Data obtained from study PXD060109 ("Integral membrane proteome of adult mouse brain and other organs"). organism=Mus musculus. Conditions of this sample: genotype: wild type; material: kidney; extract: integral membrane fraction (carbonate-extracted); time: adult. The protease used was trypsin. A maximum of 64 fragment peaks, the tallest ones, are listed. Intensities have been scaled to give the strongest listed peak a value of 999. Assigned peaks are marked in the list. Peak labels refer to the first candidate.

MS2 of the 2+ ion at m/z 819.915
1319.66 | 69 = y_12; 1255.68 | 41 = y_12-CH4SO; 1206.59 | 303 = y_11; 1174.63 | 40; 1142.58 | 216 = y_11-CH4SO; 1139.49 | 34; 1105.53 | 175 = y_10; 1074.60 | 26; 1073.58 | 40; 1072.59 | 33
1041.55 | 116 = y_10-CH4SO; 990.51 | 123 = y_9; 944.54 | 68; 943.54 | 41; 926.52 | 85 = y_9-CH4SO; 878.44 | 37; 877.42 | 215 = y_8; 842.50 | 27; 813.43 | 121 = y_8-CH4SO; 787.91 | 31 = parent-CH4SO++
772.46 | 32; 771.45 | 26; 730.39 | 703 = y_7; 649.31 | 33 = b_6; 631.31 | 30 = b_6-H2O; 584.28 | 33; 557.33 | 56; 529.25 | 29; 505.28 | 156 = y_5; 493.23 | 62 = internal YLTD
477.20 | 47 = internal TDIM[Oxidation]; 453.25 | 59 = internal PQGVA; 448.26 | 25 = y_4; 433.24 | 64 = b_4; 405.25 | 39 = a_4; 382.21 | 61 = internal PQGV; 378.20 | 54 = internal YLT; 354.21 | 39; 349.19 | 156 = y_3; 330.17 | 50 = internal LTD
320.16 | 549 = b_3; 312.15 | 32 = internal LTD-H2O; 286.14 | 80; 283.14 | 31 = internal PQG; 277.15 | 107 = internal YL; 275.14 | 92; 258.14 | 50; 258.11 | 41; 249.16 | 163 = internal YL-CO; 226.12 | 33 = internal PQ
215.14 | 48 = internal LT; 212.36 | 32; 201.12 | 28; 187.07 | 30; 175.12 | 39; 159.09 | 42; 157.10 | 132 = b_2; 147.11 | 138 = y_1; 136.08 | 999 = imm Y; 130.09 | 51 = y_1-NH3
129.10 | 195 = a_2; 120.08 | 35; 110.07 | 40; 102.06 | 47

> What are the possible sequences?
GVYLTDIM[Oxidation]PQGVAMK
Posterior probability: 99%

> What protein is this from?
Na(+)/H(+) exchange regulatory cofactor NHE-RF3 (Pdzk1, Q9JIL4), residues 157 to 171.

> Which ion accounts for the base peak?
m/z 136.08 is labelled imm Y, which refers to the immonium ion of tyrosine.